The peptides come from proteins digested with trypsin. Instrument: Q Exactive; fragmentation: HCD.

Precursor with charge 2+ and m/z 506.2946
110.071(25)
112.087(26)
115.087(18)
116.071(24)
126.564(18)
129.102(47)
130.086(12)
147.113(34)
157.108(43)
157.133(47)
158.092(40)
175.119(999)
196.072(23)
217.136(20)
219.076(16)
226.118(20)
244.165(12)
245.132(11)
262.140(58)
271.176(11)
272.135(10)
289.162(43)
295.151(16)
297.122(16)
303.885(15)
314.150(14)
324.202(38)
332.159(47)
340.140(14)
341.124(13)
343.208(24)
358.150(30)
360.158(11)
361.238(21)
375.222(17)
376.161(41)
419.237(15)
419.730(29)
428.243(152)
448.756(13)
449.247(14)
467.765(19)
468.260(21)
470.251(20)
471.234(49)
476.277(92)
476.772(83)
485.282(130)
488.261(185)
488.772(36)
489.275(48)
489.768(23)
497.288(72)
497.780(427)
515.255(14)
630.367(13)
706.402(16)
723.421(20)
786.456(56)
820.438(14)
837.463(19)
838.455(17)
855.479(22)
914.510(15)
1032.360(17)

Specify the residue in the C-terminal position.
Arginine, R.

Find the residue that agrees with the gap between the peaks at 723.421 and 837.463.
Delta = 114.042; match: asparagine (N) (residue mass 114.043).

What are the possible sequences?
RAIRPENR 95%

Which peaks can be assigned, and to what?
175.119 = y1 | 289.162 = y2 | 515.255 = y4 | 855.479 = y7 | 428.243 = y7(2+) | 723.421 = b6 | 837.463 = b7 | 419.237 = b7(2+) | 157.108 = y1-H2O | 158.092 = y1-NH3 | 272.135 = y2-NH3 | 838.455 = y7-NH3 | 419.730 = y7-NH3(2+) | 324.202 = b3-NH3 | 706.402 = b6-NH3 | 820.438 = b7-NH3 | 497.288 = p-H2O(2+) | 497.780 = p-NH3(2+) | 112.087 = immonium R-NH3

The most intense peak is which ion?
mz=175.119; ion=y1; description=the last residue (R), charge 1+